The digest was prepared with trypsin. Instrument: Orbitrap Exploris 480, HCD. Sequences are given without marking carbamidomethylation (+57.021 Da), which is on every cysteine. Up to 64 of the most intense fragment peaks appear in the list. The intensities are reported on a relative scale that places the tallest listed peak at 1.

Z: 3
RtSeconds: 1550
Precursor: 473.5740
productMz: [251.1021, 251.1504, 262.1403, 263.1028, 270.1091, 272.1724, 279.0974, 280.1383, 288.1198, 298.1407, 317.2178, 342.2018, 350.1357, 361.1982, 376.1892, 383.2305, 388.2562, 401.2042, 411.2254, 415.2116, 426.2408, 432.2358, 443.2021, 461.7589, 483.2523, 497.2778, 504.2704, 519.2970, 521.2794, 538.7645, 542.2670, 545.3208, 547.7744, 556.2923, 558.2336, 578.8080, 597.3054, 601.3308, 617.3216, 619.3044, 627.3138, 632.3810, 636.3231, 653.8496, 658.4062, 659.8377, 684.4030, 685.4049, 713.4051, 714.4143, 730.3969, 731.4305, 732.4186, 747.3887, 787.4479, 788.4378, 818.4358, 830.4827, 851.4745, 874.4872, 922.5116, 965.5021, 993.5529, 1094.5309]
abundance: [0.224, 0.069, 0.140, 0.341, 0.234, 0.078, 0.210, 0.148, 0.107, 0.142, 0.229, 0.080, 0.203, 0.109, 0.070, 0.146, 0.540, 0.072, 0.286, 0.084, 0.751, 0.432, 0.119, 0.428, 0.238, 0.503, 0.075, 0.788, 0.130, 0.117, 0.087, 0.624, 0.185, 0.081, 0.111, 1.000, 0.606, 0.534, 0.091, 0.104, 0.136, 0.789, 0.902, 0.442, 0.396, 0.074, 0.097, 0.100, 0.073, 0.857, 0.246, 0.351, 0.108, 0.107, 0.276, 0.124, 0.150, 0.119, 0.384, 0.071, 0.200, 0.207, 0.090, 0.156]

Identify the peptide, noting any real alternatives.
{"FDYAAHLESLRP": 0.99}

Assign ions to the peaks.
263.1028 b2 | 272.1724 y2 | 280.1383 internal AAH | 350.1357 internal DYA | 426.2408 y7²⁺ | 443.2021 internal YAAH | 461.7589 y8²⁺ | 497.2778 y9²⁺ | 578.8080 y10²⁺ | 601.3308 y5 | 627.3138 y11-H2O²⁺ | 636.3231 y11²⁺ | 714.4143 y6 | 851.4745 y7 | 922.5116 y8 | 993.5529 y9

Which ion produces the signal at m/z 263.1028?
The m/z 263.1028 peak is b2, meaning the first 2 residues (FD), charge 1+.

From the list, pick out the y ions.
y2, y5, y6, y7, y8, y9, y10 and y11.

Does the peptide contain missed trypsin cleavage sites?
Missed sites: 0.

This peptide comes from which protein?
Aminotransferase, class I and II family protein (MXAN_0212, Q1DFS9), residues 295 to 306.